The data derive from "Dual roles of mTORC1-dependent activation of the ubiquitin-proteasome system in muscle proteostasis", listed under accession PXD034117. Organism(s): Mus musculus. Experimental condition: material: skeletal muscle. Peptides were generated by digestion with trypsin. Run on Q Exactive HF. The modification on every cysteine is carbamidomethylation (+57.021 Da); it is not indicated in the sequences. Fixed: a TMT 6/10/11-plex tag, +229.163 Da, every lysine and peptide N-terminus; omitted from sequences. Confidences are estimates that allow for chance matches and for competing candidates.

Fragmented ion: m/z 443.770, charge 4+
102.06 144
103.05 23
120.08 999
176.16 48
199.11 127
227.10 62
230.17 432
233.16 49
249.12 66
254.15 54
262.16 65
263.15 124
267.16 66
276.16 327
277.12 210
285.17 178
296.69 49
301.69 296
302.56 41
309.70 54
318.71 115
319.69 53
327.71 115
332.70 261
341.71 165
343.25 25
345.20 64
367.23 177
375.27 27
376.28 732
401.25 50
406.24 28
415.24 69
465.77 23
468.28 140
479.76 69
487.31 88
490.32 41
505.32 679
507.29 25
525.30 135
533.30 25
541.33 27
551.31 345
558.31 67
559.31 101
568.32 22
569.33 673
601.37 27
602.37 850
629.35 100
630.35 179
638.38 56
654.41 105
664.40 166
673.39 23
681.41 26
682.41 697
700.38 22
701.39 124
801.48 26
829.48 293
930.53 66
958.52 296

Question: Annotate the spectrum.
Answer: 102.06 -> immonium E, 120.08 -> immonium F, 199.11 -> int. PE-CO, 227.10 -> int. PE, 230.17 -> intact tag, 249.12 -> int. FE-CO, 276.16 -> b3-H2O^2+, 277.12 -> int. FE, 285.17 -> b3^2+, 301.69 -> y3^2+, 332.70 -> b4-H2O^2+, 341.71 -> b4^2+, 367.23 -> b1, 376.28 -> y1, 406.24 -> b5-H2O^2+, 415.24 -> b5^2+, 468.28 -> b2, 479.76 -> b6^2+, 487.31 -> y2-H2O, 505.32 -> y2, 541.33 -> a3, 551.31 -> b3-H2O, 569.33 -> b3, 602.37 -> y3, 654.41 -> a4, 664.40 -> b4-H2O, 682.41 -> b4, 801.48 -> a5, 829.48 -> b5, 930.53 -> a6, 958.52 -> b6

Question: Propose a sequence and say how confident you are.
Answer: HTTIFEVLPEK, 90%

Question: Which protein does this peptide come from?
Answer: Serotransferrin (Tf, Q921I1), residues 226 to 236 (not unique: other genes encoding it, 1).